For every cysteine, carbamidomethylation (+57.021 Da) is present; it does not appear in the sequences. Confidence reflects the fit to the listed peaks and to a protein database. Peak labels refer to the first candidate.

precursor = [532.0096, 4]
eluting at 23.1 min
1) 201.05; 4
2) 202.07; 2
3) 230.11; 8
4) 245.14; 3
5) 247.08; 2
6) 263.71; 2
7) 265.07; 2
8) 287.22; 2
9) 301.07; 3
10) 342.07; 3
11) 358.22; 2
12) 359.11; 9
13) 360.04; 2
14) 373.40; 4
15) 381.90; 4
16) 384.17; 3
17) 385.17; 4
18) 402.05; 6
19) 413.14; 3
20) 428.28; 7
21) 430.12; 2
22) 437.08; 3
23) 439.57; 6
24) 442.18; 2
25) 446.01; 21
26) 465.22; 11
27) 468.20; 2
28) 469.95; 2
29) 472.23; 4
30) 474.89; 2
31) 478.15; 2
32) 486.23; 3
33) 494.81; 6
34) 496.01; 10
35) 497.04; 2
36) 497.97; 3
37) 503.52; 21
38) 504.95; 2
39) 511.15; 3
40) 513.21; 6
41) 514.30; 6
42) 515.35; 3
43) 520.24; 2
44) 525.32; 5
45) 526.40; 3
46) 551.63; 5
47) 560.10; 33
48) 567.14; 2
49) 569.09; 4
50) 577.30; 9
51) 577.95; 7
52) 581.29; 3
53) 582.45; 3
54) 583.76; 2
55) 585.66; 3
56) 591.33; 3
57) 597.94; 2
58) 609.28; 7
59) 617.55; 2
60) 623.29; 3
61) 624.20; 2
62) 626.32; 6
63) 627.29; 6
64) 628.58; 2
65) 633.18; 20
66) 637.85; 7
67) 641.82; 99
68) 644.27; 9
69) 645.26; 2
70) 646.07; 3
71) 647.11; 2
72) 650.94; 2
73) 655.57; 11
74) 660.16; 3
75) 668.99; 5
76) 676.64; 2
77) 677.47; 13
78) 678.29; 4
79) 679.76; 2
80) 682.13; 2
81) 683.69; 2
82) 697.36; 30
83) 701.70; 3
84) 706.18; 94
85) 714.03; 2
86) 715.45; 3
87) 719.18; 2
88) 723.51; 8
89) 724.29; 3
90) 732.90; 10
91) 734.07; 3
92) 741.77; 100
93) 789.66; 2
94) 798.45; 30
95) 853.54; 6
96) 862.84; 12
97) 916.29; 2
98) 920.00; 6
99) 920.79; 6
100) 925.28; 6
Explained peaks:
287.22 b3
446.01 y7(2+)
503.52 y8(2+)
560.10 y9(2+)
641.82 y10(2+)
644.27 b6
645.26 b6 M+1
706.18 y11(2+)
715.45 b7
741.77 y12(2+)
862.84 y14(2+)
Rank 1: TANDELAEYLDSTRRENK (confidence 99%)
Monoisotopic mass: 2124.0083 Da; Error: +0.4 ppm; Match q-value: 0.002; Species: Caenorhabditis elegans; Order not fixed by the main ion series: T1-N3, E5-L6, S12-K18

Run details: Taxon: Caenorhabditis elegans. For digestion, trypsin was used. Run on Orbitrap Fusion Lumos, fragmented with HCD. MS2 resolution: low (0.5 m/z tolerance).